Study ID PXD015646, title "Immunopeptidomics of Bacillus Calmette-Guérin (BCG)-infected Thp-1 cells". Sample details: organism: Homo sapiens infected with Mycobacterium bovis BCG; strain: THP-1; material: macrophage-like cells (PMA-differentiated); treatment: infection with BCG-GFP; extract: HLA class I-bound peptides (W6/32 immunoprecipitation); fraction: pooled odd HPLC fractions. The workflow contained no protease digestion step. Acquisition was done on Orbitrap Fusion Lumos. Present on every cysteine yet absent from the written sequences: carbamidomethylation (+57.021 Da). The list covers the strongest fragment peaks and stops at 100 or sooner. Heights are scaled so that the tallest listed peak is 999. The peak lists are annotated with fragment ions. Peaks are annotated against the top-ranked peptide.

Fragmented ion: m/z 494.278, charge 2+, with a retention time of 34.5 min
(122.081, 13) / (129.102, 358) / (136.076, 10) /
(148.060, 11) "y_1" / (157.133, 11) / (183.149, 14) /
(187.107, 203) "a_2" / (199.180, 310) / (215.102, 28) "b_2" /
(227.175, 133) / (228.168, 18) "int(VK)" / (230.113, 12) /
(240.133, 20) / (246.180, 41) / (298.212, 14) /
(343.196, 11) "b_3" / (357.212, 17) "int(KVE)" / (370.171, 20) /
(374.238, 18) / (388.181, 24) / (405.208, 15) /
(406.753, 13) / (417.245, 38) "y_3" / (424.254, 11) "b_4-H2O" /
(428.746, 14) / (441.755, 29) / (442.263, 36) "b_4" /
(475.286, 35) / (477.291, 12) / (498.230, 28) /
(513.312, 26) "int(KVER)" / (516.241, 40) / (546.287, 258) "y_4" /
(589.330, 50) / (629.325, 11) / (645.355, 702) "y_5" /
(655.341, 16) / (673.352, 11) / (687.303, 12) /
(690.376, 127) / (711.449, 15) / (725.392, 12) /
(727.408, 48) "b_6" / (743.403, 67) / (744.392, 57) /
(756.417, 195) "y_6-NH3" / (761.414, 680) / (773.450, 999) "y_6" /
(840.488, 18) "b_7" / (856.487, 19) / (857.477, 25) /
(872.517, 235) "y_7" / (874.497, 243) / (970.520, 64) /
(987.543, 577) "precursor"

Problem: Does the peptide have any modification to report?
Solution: No, none.

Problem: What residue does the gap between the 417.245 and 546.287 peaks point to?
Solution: The gap amounts to 129.042; the matching residue is glutamate (E) at residue mass 129.043.

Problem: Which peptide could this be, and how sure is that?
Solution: DVKVERIE - 0.99